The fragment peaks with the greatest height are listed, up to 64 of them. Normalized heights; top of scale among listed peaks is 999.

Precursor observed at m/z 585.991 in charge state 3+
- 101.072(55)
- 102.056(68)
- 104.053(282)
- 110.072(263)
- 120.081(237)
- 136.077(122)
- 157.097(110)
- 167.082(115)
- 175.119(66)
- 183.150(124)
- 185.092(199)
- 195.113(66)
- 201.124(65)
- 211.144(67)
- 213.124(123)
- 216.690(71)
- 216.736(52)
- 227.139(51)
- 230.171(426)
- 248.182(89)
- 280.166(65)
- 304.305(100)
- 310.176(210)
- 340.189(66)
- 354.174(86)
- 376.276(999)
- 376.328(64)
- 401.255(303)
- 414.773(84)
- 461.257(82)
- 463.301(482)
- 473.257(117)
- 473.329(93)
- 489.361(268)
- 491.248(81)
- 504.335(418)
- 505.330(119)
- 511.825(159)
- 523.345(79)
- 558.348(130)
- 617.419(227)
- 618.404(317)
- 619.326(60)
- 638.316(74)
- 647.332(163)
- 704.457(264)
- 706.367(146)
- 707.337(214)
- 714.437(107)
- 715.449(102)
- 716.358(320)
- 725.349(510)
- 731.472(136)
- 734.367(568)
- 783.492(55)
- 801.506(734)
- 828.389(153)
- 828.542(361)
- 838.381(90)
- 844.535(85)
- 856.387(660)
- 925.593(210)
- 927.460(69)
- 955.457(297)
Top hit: [TMT6plex]-TC[Carbamidomethyl]FSMVPSLQK[TMT6plex], 99%
Molecular formula: C72[13C]8H132N16[15N]2O21S2; Bond coverage: 9 of 10; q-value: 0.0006
Explained peaks:
101.072: imm. Q
104.053: imm. M
120.081: imm. F
157.097: int. PS-28
167.082: int. PS-18
185.092: int. PS
201.124: int. SL
230.171: tag ion
376.276: y1
401.255: y5(2+)
491.248: b2
504.335: y2
617.419: y3
638.316: b3
704.457: y4
707.337: b4-18
725.349: b4
783.492: y5-18
801.506: y5
838.381: b5-18
856.387: b5
927.460: a6
955.457: b6
Likely co-fragmented peptide: [TMT6plex]-GSSWSPPPIEIK[TMT6plex] (3+, m/z 586.01): b3 461.257, y2 489.361, y3 618.404, b4 647.332, b5 734.367, y5 828.542, y6 925.593

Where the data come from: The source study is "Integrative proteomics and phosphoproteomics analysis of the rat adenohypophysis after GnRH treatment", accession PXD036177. The sample was obtained from Rattus norvegicus. Experimental condition: material: adenohypophysis; multiplexed conditions: negative control and GnRH (gonadorelin) treated. Enzyme used for proteolysis: trypsin. The fragmentation method was HCD, and the measurements were made on Q Exactive HF.